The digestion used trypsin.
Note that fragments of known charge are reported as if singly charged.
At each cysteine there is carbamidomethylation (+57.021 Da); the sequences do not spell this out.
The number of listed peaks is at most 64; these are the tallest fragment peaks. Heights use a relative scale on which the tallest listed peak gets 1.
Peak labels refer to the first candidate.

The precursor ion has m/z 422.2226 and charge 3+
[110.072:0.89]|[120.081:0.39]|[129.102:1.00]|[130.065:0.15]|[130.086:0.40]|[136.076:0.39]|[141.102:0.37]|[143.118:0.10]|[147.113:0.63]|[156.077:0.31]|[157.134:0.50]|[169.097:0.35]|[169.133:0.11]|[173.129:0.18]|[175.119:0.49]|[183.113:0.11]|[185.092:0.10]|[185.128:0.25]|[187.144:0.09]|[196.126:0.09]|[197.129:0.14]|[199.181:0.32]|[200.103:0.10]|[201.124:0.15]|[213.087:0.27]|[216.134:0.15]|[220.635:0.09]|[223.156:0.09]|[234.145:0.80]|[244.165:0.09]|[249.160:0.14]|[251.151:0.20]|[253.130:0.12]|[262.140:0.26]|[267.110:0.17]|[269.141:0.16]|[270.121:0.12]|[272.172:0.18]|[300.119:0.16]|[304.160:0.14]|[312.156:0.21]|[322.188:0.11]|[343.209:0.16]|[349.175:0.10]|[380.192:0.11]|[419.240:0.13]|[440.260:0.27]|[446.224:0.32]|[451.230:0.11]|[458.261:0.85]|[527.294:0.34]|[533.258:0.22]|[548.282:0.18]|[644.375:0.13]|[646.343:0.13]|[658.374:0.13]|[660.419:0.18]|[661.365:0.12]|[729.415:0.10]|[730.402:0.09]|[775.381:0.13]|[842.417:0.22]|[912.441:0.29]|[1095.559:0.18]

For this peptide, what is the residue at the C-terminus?
That is lysine (K).

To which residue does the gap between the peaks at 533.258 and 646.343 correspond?
The residue mass of leucine or isoleucine (L/I) is 113.084, which matches the gap of 113.085.

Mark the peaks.
* 147.113 = y1
* 234.145 = y2
* 349.175 = y3
* 446.224 = y4
* 533.258 = y5
* 646.343 = y6
* 775.381 = y7
* 912.441 = y8
* 169.097 = b2
* 129.102 = y1-H2O
* 130.086 = y1-NH3
* 216.134 = y2-H2O
* 141.102 = a2
* 300.119 = internal SPD
* 322.188 = internal ALH
* 380.192 = internal LHE
* 419.240 = internal PALH
* 451.230 = internal ALHE
* 548.282 = internal PALHE
* 661.365 = internal PALHEL
* 110.072 = imm. H

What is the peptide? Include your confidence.
APALHELSPDSK, confident

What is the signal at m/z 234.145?
m/z 234.145 corresponds to y2, i.e. the last 2 residues (SK), charge 1+.